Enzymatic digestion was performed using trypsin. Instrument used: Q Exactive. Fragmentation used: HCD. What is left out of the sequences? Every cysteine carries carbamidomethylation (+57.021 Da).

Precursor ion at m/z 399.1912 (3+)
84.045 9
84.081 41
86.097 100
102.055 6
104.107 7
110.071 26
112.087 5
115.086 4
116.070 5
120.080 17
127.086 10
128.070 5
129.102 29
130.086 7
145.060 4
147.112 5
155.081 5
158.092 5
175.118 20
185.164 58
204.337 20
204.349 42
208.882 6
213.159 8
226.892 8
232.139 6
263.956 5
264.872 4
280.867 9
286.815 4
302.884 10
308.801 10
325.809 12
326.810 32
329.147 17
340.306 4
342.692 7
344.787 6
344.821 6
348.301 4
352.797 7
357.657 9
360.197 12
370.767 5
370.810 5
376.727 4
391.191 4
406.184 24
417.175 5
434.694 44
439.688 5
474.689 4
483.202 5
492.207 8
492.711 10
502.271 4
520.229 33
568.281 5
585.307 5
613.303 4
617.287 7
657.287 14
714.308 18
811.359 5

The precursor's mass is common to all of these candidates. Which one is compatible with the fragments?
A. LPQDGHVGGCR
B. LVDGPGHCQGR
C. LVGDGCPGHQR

(B)
Number of matched b and y ions: 1 for A, 13 for B and 5 for C.

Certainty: 99%
Fragment assignments: immonium Q-NH3 84.045; immonium L/I 86.097; immonium H 110.071; immonium R-NH3 112.087; int(GP-CO) 127.086; int(GP) 155.081; y1-NH3 158.092; y1 175.118; a2 185.164; b2 213.159; y2 232.139; y5^2+ 329.147; y6^2+ 357.657; y3 360.197; y7^2+ 406.184; y8^2+ 434.694; y9-H2O^2+ 483.202; y9^2+ 492.207; y9^2+ 13C 492.711; y4 520.229; y5 657.287; y6 714.308; y7 811.359